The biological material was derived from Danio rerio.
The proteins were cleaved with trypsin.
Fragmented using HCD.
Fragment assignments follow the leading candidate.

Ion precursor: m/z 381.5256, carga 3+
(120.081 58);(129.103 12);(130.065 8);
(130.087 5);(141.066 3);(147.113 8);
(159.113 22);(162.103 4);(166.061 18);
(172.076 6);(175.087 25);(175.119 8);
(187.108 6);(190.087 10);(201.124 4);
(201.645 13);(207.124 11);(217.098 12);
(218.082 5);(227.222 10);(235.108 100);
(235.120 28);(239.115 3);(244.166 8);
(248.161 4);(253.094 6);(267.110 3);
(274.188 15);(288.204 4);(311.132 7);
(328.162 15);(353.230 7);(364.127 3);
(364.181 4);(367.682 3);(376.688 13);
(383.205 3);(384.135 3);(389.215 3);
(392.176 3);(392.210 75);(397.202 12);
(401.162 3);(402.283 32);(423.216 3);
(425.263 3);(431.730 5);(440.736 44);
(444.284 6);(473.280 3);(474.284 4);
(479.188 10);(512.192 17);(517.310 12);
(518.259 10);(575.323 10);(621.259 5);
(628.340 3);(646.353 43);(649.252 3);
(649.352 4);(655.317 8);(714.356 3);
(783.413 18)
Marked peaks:
235.11: a2+
392.21: y6++
120.08: imm F
440.74: y7++
646.35: y5+
402.28: y3+
235.12: int(PH)
783.41: y6+
201.65: y3++
129.10: y1-H2O+
517.31: y4+
207.12: int(PH-CO)
479.19: int(PHED)
147.11: y1+
431.73: y7-H2O++
130.09: y1-NH3+
383.21: y6-H2O++
267.11: int(HE)
628.34: y5-H2O+
239.12: int(HE-CO)
Putative peptide: DFPHEDVRK
Match probability: 0.99
Runners-up: n/a
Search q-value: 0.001 | Source protein: Importin-4 isoform X1 (ipo4, A0AC58IRC5) | Location: 721-729